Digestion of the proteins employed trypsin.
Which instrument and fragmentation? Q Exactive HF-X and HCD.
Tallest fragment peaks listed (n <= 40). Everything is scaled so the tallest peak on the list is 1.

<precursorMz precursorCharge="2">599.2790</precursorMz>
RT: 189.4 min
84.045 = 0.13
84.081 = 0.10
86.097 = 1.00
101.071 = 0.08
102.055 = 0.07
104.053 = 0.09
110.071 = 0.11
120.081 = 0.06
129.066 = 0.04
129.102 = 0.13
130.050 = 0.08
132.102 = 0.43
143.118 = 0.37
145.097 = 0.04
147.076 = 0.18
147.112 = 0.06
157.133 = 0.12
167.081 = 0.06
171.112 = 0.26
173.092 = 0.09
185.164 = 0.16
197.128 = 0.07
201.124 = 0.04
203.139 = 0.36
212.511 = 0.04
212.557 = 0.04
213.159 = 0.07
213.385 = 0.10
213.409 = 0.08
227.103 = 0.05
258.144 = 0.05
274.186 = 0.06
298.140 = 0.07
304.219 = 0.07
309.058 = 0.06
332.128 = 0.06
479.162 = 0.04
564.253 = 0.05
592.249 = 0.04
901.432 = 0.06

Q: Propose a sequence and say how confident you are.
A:
#1 AVC(cm)M(ox)LSNTTAI: confident

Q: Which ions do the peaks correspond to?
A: [(86.097, "immonium L/I"), (132.102, "y(1)"), (143.118, "a(2)"), (203.139, "y(2)"), (171.112, "b(2)"), (104.053, "immonium M"), (173.092, "int TA"), (332.128, "b(3)"), (309.058, "int C(cm)M(ox)"), (564.253, "a(5)"), (145.097, "int TA-CO"), (479.162, "b(4)"), (201.124, "int LS"), (592.249, "b(5)")]

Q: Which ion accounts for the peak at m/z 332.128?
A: m/z: 332.128 | Ion: b(3) | Description: the first 3 residues (AVC), charge 1+

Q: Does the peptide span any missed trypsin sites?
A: No site was missed.

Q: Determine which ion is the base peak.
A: m/z 86.097 is identified as immonium L/I, representing the immonium ion of leucine or isoleucine.